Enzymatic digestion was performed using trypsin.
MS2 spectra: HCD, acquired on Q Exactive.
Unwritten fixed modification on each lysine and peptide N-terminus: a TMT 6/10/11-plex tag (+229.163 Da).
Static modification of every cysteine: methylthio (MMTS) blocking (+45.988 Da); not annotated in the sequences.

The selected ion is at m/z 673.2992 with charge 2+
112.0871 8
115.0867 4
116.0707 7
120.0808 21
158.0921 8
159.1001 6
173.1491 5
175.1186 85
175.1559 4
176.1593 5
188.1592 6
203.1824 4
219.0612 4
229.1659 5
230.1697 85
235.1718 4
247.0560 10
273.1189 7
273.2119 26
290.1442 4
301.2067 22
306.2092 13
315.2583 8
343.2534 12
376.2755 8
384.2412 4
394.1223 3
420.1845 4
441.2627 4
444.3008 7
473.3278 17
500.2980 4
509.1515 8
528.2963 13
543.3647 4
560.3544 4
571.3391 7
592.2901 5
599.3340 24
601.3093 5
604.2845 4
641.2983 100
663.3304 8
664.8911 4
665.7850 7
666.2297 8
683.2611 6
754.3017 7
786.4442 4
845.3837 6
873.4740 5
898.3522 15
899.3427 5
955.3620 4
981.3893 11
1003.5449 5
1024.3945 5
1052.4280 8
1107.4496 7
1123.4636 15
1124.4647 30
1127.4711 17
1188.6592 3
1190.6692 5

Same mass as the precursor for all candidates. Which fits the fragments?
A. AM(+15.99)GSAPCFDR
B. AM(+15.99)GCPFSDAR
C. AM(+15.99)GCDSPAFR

A
Per candidate, the matched b and y ions number 8 for A, 3 for B and 4 for C.

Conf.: 0.99
Marked peaks: 175.1186 (y1); 290.1442 (y2); 683.2611 (y5); 754.3017 (y6); 898.3522 (y8); 301.2067 (b1); 592.2901 (b4); 663.3304 (b5); 158.0921 (y1-NH3); 273.1189 (y2-NH3); 420.1845 (y3-NH3); 666.2297 (y5-NH3); 981.3893 (y9-CH4SO); 384.2412 (b2-CH4SO); 441.2627 (b3-CH4SO); 528.2963 (b4-CH4SO); 599.3340 (b5-CH4SO); 845.3837 (b7-CH4SO); 273.2119 (a1); 641.2983 (precursor-CH4SO 2+); 394.1223 (int(PCF)); 509.1515 (int(PCFD)); 112.0871 (imm. R-NH3); 120.0808 (imm. F); 230.1697 (whole tag)